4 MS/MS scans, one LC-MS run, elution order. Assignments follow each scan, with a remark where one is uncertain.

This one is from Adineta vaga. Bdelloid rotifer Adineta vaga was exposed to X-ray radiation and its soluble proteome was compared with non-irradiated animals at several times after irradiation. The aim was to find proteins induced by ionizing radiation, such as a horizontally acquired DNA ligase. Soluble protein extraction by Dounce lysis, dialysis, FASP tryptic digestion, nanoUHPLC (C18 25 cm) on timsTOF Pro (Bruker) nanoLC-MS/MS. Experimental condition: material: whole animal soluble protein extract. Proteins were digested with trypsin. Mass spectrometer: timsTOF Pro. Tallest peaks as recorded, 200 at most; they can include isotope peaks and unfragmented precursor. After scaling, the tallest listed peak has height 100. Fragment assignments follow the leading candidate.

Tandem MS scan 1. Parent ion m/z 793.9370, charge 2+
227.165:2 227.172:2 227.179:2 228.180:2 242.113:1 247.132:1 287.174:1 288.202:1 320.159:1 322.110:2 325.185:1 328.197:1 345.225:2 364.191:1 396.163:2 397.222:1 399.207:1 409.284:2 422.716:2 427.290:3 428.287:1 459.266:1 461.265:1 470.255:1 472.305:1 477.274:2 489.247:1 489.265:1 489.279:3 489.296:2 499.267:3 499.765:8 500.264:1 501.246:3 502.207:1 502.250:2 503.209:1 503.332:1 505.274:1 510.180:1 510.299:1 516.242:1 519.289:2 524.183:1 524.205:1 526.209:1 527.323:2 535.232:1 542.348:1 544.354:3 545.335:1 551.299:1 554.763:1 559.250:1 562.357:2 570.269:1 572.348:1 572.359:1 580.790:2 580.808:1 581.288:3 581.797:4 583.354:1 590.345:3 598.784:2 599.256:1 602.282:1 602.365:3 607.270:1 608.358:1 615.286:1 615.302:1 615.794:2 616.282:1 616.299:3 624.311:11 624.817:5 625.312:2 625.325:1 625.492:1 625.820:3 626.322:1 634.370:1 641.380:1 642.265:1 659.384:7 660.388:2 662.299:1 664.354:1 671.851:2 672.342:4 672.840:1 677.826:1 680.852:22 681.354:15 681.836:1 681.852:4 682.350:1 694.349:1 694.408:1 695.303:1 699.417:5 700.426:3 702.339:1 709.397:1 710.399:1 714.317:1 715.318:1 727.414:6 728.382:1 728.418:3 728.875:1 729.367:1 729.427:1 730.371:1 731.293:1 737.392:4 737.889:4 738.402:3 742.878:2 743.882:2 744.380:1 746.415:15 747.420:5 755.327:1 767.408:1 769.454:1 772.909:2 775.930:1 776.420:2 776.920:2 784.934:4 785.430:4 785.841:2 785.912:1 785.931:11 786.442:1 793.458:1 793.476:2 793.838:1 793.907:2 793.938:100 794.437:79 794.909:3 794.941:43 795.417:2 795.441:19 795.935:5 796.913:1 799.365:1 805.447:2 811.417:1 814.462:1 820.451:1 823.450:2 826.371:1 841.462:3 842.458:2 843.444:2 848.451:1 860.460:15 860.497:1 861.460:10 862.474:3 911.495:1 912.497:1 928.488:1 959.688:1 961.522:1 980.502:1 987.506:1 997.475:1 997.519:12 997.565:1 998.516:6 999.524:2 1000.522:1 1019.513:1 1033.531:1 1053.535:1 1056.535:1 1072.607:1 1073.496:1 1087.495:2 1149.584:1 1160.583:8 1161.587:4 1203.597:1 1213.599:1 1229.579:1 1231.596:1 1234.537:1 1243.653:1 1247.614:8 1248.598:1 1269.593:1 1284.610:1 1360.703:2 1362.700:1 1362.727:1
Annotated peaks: b2 at 227.17, y2 at 288.20, y3-NH3 at 328.20, y3 at 345.23, int. HNSG at 396.16, b4-H2O at 409.28, b4 at 427.29, int. LLSY at 477.27, y5 at 489.28, y10++ at 499.27, int. LSYH at 501.25, int. SYHN at 502.21, int. LSYH isotope at 502.25, b5-H2O at 572.35, y11++ at 580.79, y11++ isotope at 581.29, y6 at 602.37, y12-H2O++ at 615.30, y12-NH3++ at 615.79, y12-NH3++ isotope at 616.30, y12++ at 624.31, y12++ isotope at 624.82, y7-H2O at 641.38, y7 at 659.38, y7 isotope at 660.39, y13-H2O++ at 671.85, y13-NH3++ at 672.34, y13-NH3++ isotope at 672.84, y13++ at 680.85, y13++ isotope at 681.35, y13++ 2nd isotope at 681.85, y13++ 3rd isotope at 682.35, a6 at 699.42, a6 isotope at 700.43, b6-H2O at 709.40, b6 at 727.41, y14-H2O++ at 728.38, b6 isotope at 728.42, y14-NH3++ at 728.88, b6 2nd isotope at 729.43, y14++ at 737.39, y14++ isotope at 737.89, y8 at 746.42, y8 isotope at 747.42, precursor-H2O++ at 784.93, precursor-NH3++ at 785.43, precursor++ at 793.94, precursor++ isotope at 794.44, precursor++ 2nd isotope at 794.94, precursor++ 3rd isotope at 795.44, b7-H2O at 823.45, b7 at 841.46, b7 isotope at 842.46, y9 at 860.46, y9 isotope at 861.46, b8 at 928.49, y10-NH3 at 980.50, y10 at 997.52, y10 isotope at 998.52, y10 2nd isotope at 999.52, y10 3rd isotope at 1000.52, y11 at 1160.58, y11 isotope at 1161.59, y12 at 1247.61, y13 at 1360.70
First choice: LLLSYHNSGLGSGLR
Confidence in the match: firm, 99%
PTMs: none | Error: +1.1 ppm | Bonds covered: 12 of 14 | Observed mass: 1585.859 Da

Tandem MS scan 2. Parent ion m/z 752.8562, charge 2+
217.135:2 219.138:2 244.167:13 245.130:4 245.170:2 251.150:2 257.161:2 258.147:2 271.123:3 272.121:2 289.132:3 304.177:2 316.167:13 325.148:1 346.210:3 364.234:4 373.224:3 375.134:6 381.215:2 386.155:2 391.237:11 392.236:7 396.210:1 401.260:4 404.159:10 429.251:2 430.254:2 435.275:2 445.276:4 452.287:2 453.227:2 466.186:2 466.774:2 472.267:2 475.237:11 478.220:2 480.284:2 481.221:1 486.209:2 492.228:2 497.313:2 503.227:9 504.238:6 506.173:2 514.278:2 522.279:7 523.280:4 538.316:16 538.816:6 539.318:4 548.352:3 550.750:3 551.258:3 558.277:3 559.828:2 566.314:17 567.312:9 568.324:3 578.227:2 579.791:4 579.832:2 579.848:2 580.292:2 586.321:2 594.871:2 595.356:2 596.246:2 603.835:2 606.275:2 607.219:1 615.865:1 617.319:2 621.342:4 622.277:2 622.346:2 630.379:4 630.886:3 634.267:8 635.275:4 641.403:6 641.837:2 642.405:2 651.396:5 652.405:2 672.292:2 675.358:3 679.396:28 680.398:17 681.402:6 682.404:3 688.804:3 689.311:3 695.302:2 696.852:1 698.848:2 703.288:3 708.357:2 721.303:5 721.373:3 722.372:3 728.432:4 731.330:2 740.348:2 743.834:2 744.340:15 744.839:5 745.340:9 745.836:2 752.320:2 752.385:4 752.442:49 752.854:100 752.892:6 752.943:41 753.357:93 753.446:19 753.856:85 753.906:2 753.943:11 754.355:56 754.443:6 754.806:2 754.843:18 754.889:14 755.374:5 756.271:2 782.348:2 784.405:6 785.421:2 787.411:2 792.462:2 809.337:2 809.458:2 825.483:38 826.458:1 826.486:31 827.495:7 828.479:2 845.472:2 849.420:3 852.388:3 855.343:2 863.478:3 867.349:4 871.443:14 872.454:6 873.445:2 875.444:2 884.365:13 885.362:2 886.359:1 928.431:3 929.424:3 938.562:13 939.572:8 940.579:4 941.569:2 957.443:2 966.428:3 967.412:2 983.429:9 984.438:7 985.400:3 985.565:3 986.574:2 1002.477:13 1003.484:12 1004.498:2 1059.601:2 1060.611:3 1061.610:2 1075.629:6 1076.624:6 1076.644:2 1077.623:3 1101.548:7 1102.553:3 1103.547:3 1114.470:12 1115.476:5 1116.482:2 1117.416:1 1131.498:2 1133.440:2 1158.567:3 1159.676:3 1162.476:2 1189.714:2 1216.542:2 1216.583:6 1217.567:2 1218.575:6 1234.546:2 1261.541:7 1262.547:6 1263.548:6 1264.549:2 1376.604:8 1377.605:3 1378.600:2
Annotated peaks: y2 at 244.17, y2 isotope at 245.17, b2-H2O at 271.12, b2 at 289.13, y3-H2O at 373.22, int. C[Carbamidomethyl]DV at 375.13, y3 at 391.24, b3 at 404.16, a4 at 475.24, b4 at 503.23, int. C[Carbamidomethyl]DVM at 506.17, y4 at 522.28, y4 isotope at 523.28, a5 at 606.28, y5 at 621.34, y5 isotope at 622.35, b5 at 634.27, b5 isotope at 635.28, y11++ at 688.80, y11++ isotope at 689.31, b6-H2O at 703.29, b6 at 721.30, precursor-NH3++ at 744.34, precursor-NH3++ isotope at 744.84, precursor-NH3++ 2nd isotope at 745.34, precursor-NH3++ 3rd isotope at 745.84, precursor++ at 752.85, precursor++ isotope at 753.36, precursor++ 2nd isotope at 753.86, precursor++ 3rd isotope at 754.36, y6 at 784.41, y7 at 871.44, y7 isotope at 872.45, b7 at 884.37, b7 isotope at 885.36, b7 2nd isotope at 886.36, b8 at 983.43, b8 isotope at 984.44, y8 at 1002.48, y8 isotope at 1003.48, y9 at 1101.55, y9 isotope at 1102.55, y9 2nd isotope at 1103.55, b9 at 1114.47, b9 isotope at 1115.48, b9 2nd isotope at 1116.48, y10 at 1216.58, b10 at 1261.54, b10 isotope at 1262.55, b10 2nd isotope at 1263.55, b10 3rd isotope at 1264.55, y11 at 1376.60, y11 isotope at 1377.61, y11 2nd isotope at 1378.60
First choice: KC[Carbamidomethyl]DVMSYVMFPK
Confidence in the match: firm, 99%
PTMs: carbamidomethylation on C2 | Error: +3.6 ppm | Bonds covered: 10 of 11 | Observed mass: 1503.698 Da

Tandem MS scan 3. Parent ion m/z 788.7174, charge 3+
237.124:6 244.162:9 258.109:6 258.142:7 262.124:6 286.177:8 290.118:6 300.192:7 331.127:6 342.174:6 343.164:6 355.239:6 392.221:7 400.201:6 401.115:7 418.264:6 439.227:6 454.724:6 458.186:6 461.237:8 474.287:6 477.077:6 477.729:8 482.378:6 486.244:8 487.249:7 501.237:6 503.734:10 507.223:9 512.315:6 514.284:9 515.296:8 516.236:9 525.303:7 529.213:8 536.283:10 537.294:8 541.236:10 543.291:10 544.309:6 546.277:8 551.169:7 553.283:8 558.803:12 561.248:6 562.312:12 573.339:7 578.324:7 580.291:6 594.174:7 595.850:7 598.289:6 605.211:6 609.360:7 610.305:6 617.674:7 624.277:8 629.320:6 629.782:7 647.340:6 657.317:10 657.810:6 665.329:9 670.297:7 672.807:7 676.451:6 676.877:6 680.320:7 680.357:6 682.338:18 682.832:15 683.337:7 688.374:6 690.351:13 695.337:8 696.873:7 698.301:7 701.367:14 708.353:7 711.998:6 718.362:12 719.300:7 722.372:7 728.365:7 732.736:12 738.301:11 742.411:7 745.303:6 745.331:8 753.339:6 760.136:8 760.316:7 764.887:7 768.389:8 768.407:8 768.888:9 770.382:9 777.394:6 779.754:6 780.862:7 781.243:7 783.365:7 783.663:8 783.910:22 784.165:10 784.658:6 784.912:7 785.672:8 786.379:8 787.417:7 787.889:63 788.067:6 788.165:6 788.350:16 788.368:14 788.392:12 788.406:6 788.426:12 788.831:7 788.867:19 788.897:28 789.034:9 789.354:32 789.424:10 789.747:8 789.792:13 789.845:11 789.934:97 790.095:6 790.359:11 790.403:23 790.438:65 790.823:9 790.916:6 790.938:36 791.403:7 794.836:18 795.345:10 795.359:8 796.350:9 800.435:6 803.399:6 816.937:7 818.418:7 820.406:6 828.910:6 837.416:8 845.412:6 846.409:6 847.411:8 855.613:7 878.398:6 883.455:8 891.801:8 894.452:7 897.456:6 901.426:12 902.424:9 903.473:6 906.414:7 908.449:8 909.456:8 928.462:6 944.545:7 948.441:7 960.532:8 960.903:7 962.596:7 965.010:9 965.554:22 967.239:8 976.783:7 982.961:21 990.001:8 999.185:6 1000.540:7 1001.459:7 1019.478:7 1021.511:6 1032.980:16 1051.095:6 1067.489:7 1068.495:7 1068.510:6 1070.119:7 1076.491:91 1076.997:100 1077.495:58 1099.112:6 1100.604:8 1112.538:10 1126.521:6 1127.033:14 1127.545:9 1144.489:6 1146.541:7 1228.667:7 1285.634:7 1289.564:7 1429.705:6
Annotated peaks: b3 at 300.19, y8++ at 454.72, y4 at 536.28, y5 at 665.33, y6-H2O at 718.36, y13++ at 794.84, y7 at 837.42, y8 at 908.45, y8 isotope at 909.46, y17++ at 1032.98, y18-H2O++ at 1067.49, y9 at 1068.50, y18++ at 1076.49, y18++ isotope at 1077.00, y18++ 2nd isotope at 1077.50
First choice: IVSTYLVHYGYC[Carbamidomethyl]ATAEQFNK
Confidence in the match: good, 90%
PTMs: carbamidomethylation on C12 | Error: +2.0 ppm | Bonds covered: 8 of 19 | Observed mass: 2363.130 Da

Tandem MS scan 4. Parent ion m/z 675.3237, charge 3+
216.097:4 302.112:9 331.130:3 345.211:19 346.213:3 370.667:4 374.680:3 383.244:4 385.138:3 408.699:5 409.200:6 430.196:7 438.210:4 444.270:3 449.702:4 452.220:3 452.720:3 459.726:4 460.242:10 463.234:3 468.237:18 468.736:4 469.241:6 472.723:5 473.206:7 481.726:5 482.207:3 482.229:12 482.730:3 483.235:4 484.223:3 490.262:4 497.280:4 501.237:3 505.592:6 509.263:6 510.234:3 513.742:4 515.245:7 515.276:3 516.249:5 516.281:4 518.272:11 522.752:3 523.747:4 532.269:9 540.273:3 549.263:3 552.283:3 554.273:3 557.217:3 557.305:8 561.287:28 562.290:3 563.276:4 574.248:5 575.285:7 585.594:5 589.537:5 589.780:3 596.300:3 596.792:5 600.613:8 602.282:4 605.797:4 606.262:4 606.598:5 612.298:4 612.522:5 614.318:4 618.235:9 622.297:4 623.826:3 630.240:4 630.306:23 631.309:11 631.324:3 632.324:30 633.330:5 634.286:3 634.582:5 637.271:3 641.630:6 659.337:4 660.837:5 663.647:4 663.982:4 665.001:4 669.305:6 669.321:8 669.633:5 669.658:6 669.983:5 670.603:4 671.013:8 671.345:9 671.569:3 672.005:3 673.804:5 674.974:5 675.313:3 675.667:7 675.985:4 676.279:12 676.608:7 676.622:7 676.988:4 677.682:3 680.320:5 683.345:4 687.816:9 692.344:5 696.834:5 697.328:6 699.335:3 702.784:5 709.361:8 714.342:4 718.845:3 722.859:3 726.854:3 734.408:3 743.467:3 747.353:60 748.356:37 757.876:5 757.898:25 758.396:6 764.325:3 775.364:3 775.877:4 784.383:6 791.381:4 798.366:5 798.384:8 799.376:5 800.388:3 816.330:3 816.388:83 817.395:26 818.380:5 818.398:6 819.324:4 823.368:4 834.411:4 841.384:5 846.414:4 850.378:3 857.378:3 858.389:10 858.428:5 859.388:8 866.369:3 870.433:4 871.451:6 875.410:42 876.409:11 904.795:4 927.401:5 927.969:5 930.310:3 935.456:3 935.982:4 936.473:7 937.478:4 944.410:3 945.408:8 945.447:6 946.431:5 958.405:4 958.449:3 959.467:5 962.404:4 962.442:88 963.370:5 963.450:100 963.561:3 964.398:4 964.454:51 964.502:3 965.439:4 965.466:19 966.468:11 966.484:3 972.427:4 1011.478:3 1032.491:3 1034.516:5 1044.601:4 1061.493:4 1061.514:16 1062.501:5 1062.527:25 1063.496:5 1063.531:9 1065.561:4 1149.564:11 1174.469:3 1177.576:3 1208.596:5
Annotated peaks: y7++ at 438.21, y8-H2O++ at 472.72, y8-NH3++ at 473.21, y8++ at 481.73, y9-NH3++ at 522.75, b5-H2O at 602.28, precursor-H2O+++ at 669.32, precursor-H2O+++ isotope at 669.66, y7-NH3 at 858.39, y7-NH3 isotope at 859.39, y7 at 875.41, y7 isotope at 876.41, y8 at 962.44, y8 isotope at 963.45, y8 2nd isotope at 964.45, y9 at 1061.51, b9 at 1062.50, b9 isotope at 1063.50
First choice: QYLTNDDIVSNTENIER
Confidence in the match: tentative, 60%
Observed mass: 2022.949 Da